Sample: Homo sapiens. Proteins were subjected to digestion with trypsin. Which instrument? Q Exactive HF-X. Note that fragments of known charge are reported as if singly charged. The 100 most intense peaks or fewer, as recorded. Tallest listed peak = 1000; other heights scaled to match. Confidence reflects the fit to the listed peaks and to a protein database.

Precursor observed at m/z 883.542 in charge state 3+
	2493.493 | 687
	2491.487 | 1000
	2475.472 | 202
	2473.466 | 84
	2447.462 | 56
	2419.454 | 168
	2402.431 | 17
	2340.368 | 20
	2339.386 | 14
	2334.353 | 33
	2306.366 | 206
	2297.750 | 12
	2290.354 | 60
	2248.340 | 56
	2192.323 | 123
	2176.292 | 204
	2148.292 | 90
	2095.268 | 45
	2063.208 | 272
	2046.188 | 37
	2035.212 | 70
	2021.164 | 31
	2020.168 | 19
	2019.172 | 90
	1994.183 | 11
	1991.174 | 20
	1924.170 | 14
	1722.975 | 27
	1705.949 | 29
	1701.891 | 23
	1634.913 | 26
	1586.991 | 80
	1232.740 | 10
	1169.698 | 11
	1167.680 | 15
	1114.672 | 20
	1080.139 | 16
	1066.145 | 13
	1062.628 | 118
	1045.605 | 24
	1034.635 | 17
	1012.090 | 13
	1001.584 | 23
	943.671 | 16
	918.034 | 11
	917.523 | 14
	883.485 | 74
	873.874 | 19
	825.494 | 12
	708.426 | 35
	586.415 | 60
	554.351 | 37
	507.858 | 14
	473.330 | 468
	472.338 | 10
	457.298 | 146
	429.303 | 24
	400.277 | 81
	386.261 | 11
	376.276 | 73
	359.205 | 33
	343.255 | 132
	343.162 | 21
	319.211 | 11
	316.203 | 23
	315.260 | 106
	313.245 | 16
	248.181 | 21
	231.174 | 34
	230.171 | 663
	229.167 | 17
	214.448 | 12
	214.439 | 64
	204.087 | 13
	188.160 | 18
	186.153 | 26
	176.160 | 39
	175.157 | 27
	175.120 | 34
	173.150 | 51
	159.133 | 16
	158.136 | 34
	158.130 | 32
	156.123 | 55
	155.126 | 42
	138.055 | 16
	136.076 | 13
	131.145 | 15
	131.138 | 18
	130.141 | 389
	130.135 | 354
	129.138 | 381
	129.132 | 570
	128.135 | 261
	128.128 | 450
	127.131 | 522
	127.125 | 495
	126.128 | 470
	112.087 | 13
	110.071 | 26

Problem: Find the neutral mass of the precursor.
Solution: 2647.604 Da, i.e. (m/z − 1.00728) × 3.

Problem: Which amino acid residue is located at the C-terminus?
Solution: The residue is lysine (K).

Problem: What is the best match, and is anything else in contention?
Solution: [TMT6plex]-LGGPPGPTRPLTSSSAK[TMT6plex]LPK[TMT6plex] (99%)

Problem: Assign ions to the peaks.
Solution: 112.09 -> Imm-R-NH3, 126.13 -> reporter ion, 127.13 -> reporter ion, 127.13 -> reporter ion, 128.13 -> reporter ion, 128.14 -> reporter ion, 129.13 -> reporter ion, 129.14 -> reporter ion, 130.14 -> reporter ion, 130.14 -> reporter ion, 131.14 -> reporter ion, 131.15 -> reporter ion, 230.17 -> tag ion, 231.17 -> tag ion iso1, 315.26 -> a1, 343.26 -> b1, 376.28 -> y1, 400.28 -> b2, 429.30 -> a3, 457.30 -> b3, 472.34 -> y4^2+, 473.33 -> y2, 507.86 -> y5^2+, 554.35 -> b4, 586.42 -> y3, 708.43 -> b6, 943.67 -> y4, 1034.64 -> a9, 1045.61 -> b9-NH3, 1062.63 -> b9, 1080.14 -> b18-NH3^2+, 1586.99 -> y11, 1634.91 -> b15, 1705.95 -> b16, 1924.17 -> y14-NH3, 2035.21 -> a17, 2046.19 -> b17-NH3, 2063.21 -> b17, 2095.27 -> y16, 2148.29 -> a18, 2176.29 -> b18, 2192.32 -> y17, 2306.37 -> y19

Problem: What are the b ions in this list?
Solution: b1, b2, b3, b4, b6, b9, b15, b16, b17 and b18.

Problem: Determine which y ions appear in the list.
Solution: y1, y2, y3, y4, y5, y11, y16, y17 and y19.

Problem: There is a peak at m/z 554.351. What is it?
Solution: m/z: 554.351 | Ion: b4 | Description: the first 4 residues (LGGP), charge 1+